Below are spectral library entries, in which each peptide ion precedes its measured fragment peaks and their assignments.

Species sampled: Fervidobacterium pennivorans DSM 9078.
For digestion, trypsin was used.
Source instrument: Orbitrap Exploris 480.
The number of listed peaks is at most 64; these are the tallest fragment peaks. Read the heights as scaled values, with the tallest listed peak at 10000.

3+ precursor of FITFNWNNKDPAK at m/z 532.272
120.081 [10000] = imm F
129.102 [1486] = y1-H2O
130.066 [356]
130.086 [781] = y1-NH3
136.076 [869]
141.102 [224] = int(PA-CO)
145.097 [196]
147.113 [1656] = y1
159.091 [644] = imm W
169.097 [456] = int(PA)
173.092 [219]
175.118 [340]
185.164 [396]
187.144 [197] = int(IT-CO)
188.071 [538]
205.097 [376]
215.138 [274] = int(IT)
217.096 [159]
218.150 [677] = y2
221.128 [2979] = int(TF-CO)
226.558 [1212]
233.165 [5713] = a2
244.128 [159] = int(KD)
249.123 [1006] = int(TF)
250.121 [304]
258.110 [430]
261.159 [852] = b2
262.117 [237] = int(FN)
273.134 [308] = int(NW-CO)
284.140 [189]
297.191 [180] = y3-H2O
301.129 [203] = int(NW)
315.202 [4092] = y3
326.162 [165]
344.197 [166] = b3-H2O
363.164 [316] = int(TFN)
423.209 [149]
430.232 [400] = y4
472.213 [392] = int(NNKD)
486.748 [149] = y8++
515.254 [237]
543.769 [626] = y9++
545.340 [279]
617.303 [400] = y10++
626.320 [198]
658.296 [407]
667.827 [989] = y11++
672.369 [338] = y6
747.338 [150]
755.314 [277]
761.390 [227]
769.378 [164] = y7-NH3
772.338 [651]
786.411 [809] = y7
789.386 [225]
851.347 [162]
892.524 [226]
919.409 [316]
955.464 [179] = y8-NH3
972.490 [821] = y8
1003.437 [231]
1020.447 [942] = b8-NH3
1069.506 [388] = y9-NH3
1086.528 [941] = y9
Confidence: very strong, 99%

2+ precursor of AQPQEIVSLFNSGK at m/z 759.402
120.081 [341] = imm F
129.102 [1075] = y1-H2O
130.086 [652] = y1-NH3
136.075 [1168]
147.113 [955] = y1
183.077 [519] = b2-NH3
185.165 [10000]
198.125 [332]
200.102 [754] = b2
201.123 [549]
213.160 [3181]
217.081 [632]
218.150 [2045]
226.118 [1405]
226.535 [939]
226.567 [1431]
229.118 [1823]
245.076 [2605]
258.109 [391]
291.166 [354] = y3
293.113 [935]
318.112 [496]
328.186 [1771]
355.161 [936]
358.159 [1226]
376.117 [1138]
378.116 [352]
392.181 [553]
404.213 [2181]
424.156 [363]
457.227 [704]
468.245 [406]
532.328 [631]
535.257 [1726]
540.184 [348]
634.325 [1082]
645.332 [329]
651.337 [388] = y12-NH3++
659.853 [760] = y12++
665.363 [327] = y6
668.223 [363]
669.227 [396]
745.352 [343]
752.392 [956] = y7
763.365 [944]
764.367 [1140]
765.368 [1152]
768.295 [342]
769.297 [357]
851.465 [969] = y8
926.430 [1493]
927.429 [2242]
928.430 [3115]
964.551 [668] = y9
1058.477 [650]
1059.470 [2001]
1093.589 [1080] = y10
1188.520 [1321]
1189.507 [941]
1302.524 [691]
1303.537 [3699]
1318.699 [869] = y12
1416.636 [495]
1417.623 [614]
Confidence: very strong, 99%

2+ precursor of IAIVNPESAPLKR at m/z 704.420
120.080 [288]
129.102 [2013]
130.086 [235]
136.075 [452]
147.113 [517]
157.097 [344]
157.133 [1041] = a2
169.097 [274] = int(AP)
175.119 [1141] = y1
183.113 [262]
185.128 [3857] = b2
185.162 [682]
186.124 [517] = int(VN-CO)
201.123 [208]
204.134 [376]
213.160 [682] = int(IV)
214.119 [657] = int(VN)
226.564 [579]
227.103 [308] = int(PE)
228.134 [608]
237.123 [475]
253.191 [869]
256.165 [724]
271.176 [210]
284.198 [488] = int(AIV)
298.212 [3308] = b3
299.171 [773]
300.153 [319]
327.202 [775] = int(IVN)
349.172 [626]
353.217 [209]
369.284 [380] = a4
397.283 [485] = b4
398.238 [830] = int(AIVN)
448.243 [367]
449.261 [2101] = y8++
466.302 [237]
497.768 [362] = y9-NH3++
506.283 [987] = y9++
511.323 [223] = b5
513.350 [771] = y4
547.306 [344] = y10-NH3++
555.820 [276] = y10++
556.316 [288] = y10++ isotope
584.389 [385] = y5
612.361 [287] = y11++
671.420 [1238] = y6
695.889 [225]
800.464 [648] = y7
852.425 [248]
880.489 [409] = y8-NH3
897.514 [10000] = y8
905.495 [314]
958.409 [220]
959.403 [280]
994.534 [814] = y9-NH3
1010.490 [1072]
1011.555 [5815] = y9
1093.599 [435] = y10-NH3
1094.587 [222]
1109.569 [260]
1110.624 [2715] = y10
1121.591 [302]
1223.719 [453] = y11
Confidence: very strong, 99%